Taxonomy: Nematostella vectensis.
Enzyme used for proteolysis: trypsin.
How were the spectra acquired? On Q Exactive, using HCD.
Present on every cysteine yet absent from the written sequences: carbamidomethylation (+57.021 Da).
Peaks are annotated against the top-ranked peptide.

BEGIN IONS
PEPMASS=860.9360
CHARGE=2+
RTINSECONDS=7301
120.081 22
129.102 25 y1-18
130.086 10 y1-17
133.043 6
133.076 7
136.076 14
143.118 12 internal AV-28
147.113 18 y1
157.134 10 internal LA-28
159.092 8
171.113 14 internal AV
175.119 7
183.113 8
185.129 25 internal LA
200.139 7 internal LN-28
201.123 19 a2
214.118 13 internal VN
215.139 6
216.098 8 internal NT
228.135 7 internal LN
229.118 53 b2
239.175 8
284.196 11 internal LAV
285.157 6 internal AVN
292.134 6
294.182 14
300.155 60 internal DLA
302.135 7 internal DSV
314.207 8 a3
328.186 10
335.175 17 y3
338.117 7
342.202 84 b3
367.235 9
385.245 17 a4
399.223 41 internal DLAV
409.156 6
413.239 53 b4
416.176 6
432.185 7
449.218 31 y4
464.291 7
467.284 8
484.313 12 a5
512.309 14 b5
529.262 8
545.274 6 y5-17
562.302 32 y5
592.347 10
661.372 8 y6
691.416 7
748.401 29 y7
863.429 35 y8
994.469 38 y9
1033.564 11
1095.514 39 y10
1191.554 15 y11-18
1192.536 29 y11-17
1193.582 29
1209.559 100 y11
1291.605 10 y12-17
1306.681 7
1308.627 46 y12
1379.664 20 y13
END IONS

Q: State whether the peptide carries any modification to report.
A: The answer is no.

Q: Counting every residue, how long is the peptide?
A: Peptide length = 16 residues.

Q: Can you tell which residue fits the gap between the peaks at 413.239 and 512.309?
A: A residue mass of 99.068, that of valine (V), matches the observed gap of 99.070.

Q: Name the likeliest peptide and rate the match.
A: LDLAVNTMDSVLNGMK [0.99]

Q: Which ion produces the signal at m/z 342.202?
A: It is b3 at m/z 342.202: the first 3 residues (LDL), charge 1+.

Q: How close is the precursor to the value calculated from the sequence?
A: m/z calculated: 860.9340. Resulting error: +2.3 ppm.

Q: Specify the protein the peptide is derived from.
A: (S)-3-amino-2-methylpropionate transaminase (NEMVEDRAFT_v1g227385, A7SPT6), residues 440 to 455; number of other genes with the same peptide: 1.

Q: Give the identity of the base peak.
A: It is y11 at m/z 1209.559: the last 11 residues (NTMDSVLNGMK), charge 1+.